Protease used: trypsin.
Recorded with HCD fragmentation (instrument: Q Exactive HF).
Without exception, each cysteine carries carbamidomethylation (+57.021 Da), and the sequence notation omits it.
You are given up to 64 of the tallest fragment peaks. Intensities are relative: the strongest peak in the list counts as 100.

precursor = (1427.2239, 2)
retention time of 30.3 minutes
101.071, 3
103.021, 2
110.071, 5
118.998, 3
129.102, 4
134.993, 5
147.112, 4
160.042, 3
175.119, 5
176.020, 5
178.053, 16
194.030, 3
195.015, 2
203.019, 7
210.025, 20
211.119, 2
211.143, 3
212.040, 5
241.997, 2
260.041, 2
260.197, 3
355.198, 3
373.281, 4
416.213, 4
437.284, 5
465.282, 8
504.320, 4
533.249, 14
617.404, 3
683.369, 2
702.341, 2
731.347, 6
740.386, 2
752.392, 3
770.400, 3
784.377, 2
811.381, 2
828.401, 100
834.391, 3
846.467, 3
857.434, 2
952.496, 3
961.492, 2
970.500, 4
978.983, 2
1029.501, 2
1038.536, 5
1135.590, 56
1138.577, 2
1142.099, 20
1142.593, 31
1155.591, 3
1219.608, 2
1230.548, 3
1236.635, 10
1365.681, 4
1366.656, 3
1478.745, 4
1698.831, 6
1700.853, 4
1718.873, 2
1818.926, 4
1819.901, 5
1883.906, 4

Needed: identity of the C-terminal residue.
It is arginine (R).

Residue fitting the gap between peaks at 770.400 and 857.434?
Subtraction gives 87.034, which matches the residue mass of serine (S) (87.032).

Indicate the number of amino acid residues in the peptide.
27 residues.

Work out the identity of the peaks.
101.07 Imm-Q; 175.12 y1; 211.14 int(PL); 355.20 int(SPLG); 416.21 b4; 533.25 y4; 683.37 b7; 731.35 y6; 752.39 b8-H2O; 770.40 b8; 811.38 y7-NH3; 828.40 y7; 857.43 b9; 952.50 b10-H2O; 1038.54 y9; 1135.59 y10; 1138.58 b12-NH3; 1155.59 b12; 1219.61 y23++; 1236.64 y11; 1365.68 y12; 1478.75 y13; 1698.83 y15; 1700.85 b17-H2O; 1883.91 y17

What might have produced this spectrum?
LSQSPLGSSLGQGYLETPPLPPTPTCR
P(correct): 0.99

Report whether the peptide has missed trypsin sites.
None.

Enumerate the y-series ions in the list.
y1, y4, y6, y7, y9, y10, y11, y12, y13, y15, y17 and y23.

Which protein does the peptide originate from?
Ciliary microtubule inner protein 4 (Cimip4, Q9D9J2), residues 47 to 73.

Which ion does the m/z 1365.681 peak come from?
m/z 1365.681 is y12: the last 12 residues (ETPPLPPTPTCR), charge 1+.